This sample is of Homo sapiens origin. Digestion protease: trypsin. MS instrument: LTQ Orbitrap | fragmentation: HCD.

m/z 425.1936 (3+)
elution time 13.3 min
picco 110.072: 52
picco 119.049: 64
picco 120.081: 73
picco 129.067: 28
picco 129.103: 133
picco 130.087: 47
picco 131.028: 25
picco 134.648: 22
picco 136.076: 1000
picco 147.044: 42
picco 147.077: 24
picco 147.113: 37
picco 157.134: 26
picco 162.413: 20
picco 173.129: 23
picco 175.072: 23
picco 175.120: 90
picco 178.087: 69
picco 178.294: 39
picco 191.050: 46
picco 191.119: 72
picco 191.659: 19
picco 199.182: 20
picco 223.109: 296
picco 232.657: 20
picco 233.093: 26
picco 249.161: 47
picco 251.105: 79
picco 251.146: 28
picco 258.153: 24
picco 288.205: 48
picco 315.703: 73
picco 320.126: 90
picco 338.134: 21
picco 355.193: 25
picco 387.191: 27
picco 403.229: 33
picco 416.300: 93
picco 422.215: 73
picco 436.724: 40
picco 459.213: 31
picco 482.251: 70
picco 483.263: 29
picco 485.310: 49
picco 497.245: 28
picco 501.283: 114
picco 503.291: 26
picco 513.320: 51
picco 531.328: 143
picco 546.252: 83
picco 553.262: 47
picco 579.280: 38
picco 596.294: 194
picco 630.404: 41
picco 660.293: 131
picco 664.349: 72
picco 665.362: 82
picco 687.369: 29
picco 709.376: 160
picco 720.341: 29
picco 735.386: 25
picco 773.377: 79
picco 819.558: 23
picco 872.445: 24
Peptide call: YSSYLNSHM[+15.9949]R
Confidence: 99%
Not ruled out: none close
Formula: C54H80N16O18S
Calculated mass: 1272.5557 Da
Mass error: +2.5 ppm
Explained intensity: 55%
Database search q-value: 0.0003
Species: Homo sapiens
Observed mass: 1272.559 Da
Residues the ladder does not order: Y1-S2, H8-M9
Fragment ions: y1 +R = 175.120, y3 +HM[+15.9949] = 459.213, y4 +S = 546.252, y5 +N = 660.293, y6 +L = 773.377, y6^2 = 387.191, b2 +YS = 251.105, b3 +S = 338.134, y4-CH4SO = 482.251, y5-CH4SO = 596.294, y6-CH4SO = 709.376, y6-CH4SO^2 = 355.193, y7-CH4SO = 872.445, b2-H2O = 233.093, b3-H2O = 320.126, a2 = 223.109, internal SS-CO = 147.077, internal SS = 175.072, imm(H) = 110.072, imm(Y) = 136.076